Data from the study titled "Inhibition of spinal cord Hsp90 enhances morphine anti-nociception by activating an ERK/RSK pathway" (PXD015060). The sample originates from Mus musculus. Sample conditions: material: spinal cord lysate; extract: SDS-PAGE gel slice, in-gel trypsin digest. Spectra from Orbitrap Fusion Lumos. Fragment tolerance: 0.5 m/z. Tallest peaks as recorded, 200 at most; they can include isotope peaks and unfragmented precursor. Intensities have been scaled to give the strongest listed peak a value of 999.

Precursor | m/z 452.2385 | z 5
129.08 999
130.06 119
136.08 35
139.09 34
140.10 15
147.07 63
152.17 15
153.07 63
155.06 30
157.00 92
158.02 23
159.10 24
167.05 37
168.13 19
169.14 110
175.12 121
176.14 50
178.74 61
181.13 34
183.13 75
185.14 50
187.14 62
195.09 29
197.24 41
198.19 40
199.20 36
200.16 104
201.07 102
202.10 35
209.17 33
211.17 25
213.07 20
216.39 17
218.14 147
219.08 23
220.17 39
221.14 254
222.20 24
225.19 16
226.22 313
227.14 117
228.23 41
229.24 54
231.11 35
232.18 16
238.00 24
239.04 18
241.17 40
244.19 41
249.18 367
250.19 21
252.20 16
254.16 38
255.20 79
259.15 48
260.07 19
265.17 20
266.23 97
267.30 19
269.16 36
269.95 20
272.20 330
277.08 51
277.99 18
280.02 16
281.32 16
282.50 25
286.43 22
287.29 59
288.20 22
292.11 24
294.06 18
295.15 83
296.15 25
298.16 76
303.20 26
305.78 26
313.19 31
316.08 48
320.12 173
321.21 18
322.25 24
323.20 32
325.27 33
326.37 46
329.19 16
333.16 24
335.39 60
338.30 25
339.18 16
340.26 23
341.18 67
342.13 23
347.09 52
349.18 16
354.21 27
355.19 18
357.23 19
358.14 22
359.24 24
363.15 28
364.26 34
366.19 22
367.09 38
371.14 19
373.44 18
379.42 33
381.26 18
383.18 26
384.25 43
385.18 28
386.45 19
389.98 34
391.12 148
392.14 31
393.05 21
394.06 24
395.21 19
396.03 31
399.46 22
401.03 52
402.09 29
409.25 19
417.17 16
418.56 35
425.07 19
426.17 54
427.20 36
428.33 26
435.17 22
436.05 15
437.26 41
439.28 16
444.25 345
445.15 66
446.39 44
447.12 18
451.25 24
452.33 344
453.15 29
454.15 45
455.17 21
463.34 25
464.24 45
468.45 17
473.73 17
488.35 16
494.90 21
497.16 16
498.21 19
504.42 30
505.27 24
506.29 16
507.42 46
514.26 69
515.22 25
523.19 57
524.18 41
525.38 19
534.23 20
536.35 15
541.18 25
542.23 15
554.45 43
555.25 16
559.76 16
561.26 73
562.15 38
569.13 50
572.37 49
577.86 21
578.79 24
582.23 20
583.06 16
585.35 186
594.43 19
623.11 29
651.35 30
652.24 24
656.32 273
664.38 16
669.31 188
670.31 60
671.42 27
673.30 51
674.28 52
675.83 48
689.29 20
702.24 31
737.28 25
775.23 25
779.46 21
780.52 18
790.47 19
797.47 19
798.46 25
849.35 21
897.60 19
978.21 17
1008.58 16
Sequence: AKSPMPKS[Phospho]PVEEVKPKPEAK
Match probability: 70%
Alternative assignments: AKS[Phospho]PMPKSPVEEVKPKPEAK, 25%
The doubt is over which residue is modified.
Labelled peaks (top candidate):
| m/z | ion |
|---|---|
| 129.08 | y1-H2O |
| 147.07 | y1 |
| 200.16 | b2 |
| 218.14 | y2 |
| 384.25 | b4 |
| 444.25 | y4 |
| 445.15 | y4 iso1 |
| 572.37 | y5 |
| 669.31 | y6 |
| 670.31 | y6 iso1 |